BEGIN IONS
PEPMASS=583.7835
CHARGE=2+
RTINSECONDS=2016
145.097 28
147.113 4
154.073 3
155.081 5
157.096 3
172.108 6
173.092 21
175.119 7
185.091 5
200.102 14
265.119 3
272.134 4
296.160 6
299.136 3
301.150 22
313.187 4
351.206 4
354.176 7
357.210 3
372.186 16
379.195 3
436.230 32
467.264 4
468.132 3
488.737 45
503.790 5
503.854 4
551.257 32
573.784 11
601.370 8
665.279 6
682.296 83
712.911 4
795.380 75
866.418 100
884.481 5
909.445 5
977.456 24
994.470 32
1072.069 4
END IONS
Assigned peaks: [(145.097, "a2"), (155.081, "b2-H2O"), (172.108, "internal-AQ-CO"), (173.092, "b2"), (175.119, "y1"), (200.102, "internal-AQ"), (272.134, "y2-NH3"), (301.150, "b3"), (313.187, "internal-QAL"), (354.176, "b4-H2O"), (372.186, "b4"), (436.230, "y3"), (467.264, "b5-H2O"), (488.737, "y8-H2O^2"), (551.257, "y4"), (682.296, "y5"), (795.380, "y6"), (866.418, "y7"), (977.456, "y8-NH3"), (994.470, "y8")]
Putative peptide: TAQALMDFNR
Confidence in the match: 99%
PTMs: none
Bond coverage: 7 of 9
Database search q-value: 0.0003
Neutral mass: 1165.552 Da
Order not shown by the fragments: T1-A2, F8-N9

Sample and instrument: The sample is from Arabidopsis thaliana. Recorded for this sample: strain: PSB-D cell culture; material: cell suspension culture cells. The protease used was trypsin. Acquired on Q Exactive.